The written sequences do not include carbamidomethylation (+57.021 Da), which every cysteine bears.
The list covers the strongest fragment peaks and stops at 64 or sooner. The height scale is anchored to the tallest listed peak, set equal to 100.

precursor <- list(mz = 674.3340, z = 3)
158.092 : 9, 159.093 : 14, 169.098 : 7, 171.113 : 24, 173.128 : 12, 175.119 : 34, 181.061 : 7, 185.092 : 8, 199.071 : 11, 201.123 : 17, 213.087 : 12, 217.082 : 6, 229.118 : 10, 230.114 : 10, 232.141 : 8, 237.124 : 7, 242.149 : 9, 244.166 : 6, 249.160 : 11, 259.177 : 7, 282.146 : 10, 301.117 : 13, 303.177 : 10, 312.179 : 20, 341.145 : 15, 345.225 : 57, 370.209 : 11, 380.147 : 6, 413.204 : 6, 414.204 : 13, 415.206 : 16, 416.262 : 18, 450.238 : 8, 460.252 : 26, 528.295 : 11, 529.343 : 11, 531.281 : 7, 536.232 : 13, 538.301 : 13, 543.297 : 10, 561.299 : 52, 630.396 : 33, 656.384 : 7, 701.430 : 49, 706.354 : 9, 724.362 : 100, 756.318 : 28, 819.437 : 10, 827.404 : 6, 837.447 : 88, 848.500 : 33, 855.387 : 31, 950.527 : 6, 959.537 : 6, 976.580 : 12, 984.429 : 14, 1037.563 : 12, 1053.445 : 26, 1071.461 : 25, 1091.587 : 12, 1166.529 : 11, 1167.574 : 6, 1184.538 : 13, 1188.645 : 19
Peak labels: 175.119 [y1 +R], 232.141 [y2 +G], 345.225 [y3 +I], 460.252 [y4 +D], 561.299 [y5 +T], 724.362 [y6 +Y], 837.447 [y7 +I], 950.527 [y8 +I], 1037.563 [y9 +S], 536.232 [b4], 756.318 [b6 +YG], 855.387 [b7 +V], 984.429 [b8 +E], 1071.461 [b9 +S], 1184.538 [b10 +I], 158.092 [y1-NH3], 706.354 [y6-H2O], 819.437 [y7-H2O], 341.145 [b5-H2O^2], 1053.445 [b9-H2O], 1166.529 [b10-H2O], 171.113 [internal-IG], 173.128 [internal-SI-CO], 199.071 [internal-ES-H2O], 201.123 [internal-SI], 217.082 [internal-ES], 229.118 [internal-VE], 380.147 [internal-YTD]
Candidate sequences:
1. KYEDYGVESIIYTDIGR - firm, 99%
Chemical formula: C91H137N21O31 | Intensity explained: 59% | Bond coverage: 12 of 16 | From protein: 1-(5-phosphoribosyl)-5-[(5-phosphoribosylamino)methylideneamino] imidazole-4-carboxamide isomerase (hisA, Q1LIB1) | Protein positions: 156-172 | Protein's organism: Cupriavidus metallidurans | Stretches of unproven order: K1-D4, Y5-G6

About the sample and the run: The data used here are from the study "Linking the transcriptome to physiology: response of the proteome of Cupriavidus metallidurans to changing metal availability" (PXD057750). Source organism: Cupriavidus metallidurans CH34. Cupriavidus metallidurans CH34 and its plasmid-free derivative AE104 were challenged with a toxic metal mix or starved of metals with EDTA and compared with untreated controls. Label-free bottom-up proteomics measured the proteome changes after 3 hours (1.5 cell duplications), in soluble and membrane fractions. Recorded for this sample: medium: Tris-buffered mineral salt medium with sodium gluconate. The sample was digested using trypsin. Fragment spectra were generated by HCD and measured on Orbitrap Exploris 480.